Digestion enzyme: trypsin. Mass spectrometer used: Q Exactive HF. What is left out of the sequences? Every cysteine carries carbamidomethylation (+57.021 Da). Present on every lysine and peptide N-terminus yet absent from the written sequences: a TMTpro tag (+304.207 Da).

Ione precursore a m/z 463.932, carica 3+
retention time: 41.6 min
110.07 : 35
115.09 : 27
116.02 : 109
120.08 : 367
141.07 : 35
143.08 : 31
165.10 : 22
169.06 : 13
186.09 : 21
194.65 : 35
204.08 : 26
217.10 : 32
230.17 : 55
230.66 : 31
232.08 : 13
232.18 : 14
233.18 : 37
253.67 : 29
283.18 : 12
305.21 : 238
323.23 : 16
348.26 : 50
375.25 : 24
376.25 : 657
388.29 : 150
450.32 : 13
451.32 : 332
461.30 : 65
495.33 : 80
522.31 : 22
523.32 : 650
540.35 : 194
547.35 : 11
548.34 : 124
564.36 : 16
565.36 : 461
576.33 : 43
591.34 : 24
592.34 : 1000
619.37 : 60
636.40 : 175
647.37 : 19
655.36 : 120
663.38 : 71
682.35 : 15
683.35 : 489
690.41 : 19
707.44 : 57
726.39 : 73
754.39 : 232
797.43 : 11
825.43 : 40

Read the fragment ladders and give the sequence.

Since the precursor at m/z 463.932 has charge 3+, its neutral mass is 1388.774 Da.

In the y series, reading runs from the C-terminus and begins at water plus a proton (19.018):
y1 451.32: +432.30 = K(+304.21)
y2 565.36: +114.04 = N
y3 636.40: +71.04 = A
y4 707.44: +71.04 = A
Taking the last y ion from MH+ leaves 682.34 = residues left unassigned

b ladder as read from the N-terminus, with a proton (1.007) as the base:
b1 376.25: +375.24 = A with the terminal +304.21
b2 523.32: +147.07 = F
b3 683.35: +160.03 = C(+57.02)
b4 754.39: +71.04 = A
b5 825.43: +71.04 = A
(MH+ - H2O) less the final b ion: 546.34 = a gap, perhaps K(+304.21) + N

AFCAANK matches; calculated mass 1388.773 Da.

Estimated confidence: near certain, 99%
Peak annotations:
m/z 115.09: int(AA-CO)
m/z 120.08: imm F
m/z 143.08: int(AA)
m/z 186.09: int(AN)
m/z 204.08: int(CA-CO)
m/z 232.08: int(CA)
m/z 283.18: y2++
m/z 305.21: cleaved tag
m/z 348.26: a1+
m/z 376.25: b1+
m/z 451.32: y1+
m/z 495.33: a2+
m/z 523.32: b2+
m/z 547.35: y2-H2O+
m/z 548.34: y2-NH3+
m/z 565.36: y2+
m/z 619.37: y3-NH3+
m/z 636.40: y3+
m/z 655.36: a3+
m/z 683.35: b3+
m/z 690.41: y4-NH3+
m/z 707.44: y4+
m/z 726.39: a4+
m/z 754.39: b4+
m/z 797.43: a5+
m/z 825.43: b5+